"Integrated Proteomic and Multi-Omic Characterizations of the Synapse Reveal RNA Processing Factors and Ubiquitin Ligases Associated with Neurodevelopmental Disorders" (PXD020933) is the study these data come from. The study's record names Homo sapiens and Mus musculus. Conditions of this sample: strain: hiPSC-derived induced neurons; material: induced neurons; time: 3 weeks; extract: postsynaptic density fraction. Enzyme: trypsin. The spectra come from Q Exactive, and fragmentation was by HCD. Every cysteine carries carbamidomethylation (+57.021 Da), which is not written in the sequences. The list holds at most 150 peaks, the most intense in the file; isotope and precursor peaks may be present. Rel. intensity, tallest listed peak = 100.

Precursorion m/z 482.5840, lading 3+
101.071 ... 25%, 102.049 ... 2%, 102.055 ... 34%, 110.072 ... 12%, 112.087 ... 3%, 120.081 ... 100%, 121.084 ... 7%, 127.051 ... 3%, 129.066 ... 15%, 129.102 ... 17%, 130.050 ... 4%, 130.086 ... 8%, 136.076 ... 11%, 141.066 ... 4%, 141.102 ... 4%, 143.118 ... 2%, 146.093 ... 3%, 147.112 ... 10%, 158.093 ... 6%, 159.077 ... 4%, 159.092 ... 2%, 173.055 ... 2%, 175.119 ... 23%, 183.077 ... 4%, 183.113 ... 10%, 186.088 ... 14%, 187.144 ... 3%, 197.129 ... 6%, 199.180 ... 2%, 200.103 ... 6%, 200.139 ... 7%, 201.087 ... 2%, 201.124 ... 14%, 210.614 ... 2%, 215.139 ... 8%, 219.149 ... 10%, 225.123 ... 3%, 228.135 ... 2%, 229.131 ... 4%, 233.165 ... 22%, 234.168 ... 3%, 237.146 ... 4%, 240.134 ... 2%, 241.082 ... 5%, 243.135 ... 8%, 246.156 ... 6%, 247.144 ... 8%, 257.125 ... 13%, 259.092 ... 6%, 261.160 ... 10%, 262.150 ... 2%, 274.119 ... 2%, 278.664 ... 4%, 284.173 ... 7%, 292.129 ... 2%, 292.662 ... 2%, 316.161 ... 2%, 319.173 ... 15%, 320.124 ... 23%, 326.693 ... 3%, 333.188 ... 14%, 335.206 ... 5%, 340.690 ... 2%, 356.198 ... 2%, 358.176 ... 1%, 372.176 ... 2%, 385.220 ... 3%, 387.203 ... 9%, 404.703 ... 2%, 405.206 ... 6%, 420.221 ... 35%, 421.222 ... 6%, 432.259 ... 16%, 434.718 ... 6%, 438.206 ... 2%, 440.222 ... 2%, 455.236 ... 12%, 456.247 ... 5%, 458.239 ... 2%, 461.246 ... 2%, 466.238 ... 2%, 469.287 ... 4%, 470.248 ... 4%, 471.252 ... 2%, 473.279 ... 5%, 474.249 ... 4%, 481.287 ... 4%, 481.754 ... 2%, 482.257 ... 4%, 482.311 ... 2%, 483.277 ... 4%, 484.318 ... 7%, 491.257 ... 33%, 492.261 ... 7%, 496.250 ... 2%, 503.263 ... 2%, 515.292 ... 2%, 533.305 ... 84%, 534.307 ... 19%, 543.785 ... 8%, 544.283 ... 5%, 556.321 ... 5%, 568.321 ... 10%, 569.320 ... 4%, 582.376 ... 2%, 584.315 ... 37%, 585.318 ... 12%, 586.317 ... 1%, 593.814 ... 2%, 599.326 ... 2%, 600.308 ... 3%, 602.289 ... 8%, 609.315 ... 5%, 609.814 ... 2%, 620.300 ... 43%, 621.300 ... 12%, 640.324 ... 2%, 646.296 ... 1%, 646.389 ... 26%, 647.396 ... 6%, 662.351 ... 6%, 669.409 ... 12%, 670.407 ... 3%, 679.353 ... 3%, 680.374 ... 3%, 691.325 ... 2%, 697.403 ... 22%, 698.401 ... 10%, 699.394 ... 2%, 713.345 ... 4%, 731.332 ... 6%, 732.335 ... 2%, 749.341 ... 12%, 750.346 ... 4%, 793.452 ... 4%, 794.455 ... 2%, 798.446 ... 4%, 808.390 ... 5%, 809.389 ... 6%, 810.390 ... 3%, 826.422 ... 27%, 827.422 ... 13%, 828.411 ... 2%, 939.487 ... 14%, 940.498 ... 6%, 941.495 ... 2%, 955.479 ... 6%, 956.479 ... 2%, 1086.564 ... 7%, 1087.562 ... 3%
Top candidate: DLRAQLEEASSAR
ID confidence: very high
Lower-ranked matches: none close
PTMs: none | Chemical formula: C58H100N20O23 | Theoretical neutral mass: 1444.7270 Da | Mass error: +2.2 ppm | Matched intensity: 35% | Bonds covered: 10 of 12 | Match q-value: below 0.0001 | Species: Homo sapiens | Observed mass: 1444.730 Da | Residues the ladder does not order: D1-L2, A4-Q5
Fragment assignments: y1 (175.119), y2 (246.156), y3 (333.188), y4 (420.221), y4^2 (210.614), y5 (491.257), y6 (620.300), y7 (749.341), y11^2 (609.315), b3 (385.220), b5 (584.315), b5^2 (292.662), b6 (697.403), b8 (955.479), y1-17 (158.093), y2-17 (229.131), y3-17 (316.161), y6-18 (602.289), y7-18 (731.332), y11-18^2 (600.308), b6-17 (680.374), b6-17^2 (340.690), a2 (201.124), a5 (556.321), a6 (669.409), int. LEE (372.176), int. LRAQ (469.287), imm Q (101.071), imm E (102.055), imm R-17 (112.087), y4 iso1 (421.222), y5 iso1 (492.261), b5 iso1 (585.318), b5 iso2 (586.317), y11^2 iso1 (609.814), y6 iso1 (621.300), a6 iso1 (670.407), b6 iso1 (698.401), y7-18 iso1 (732.335), y7 iso1 (750.346), b8 iso1 (956.479)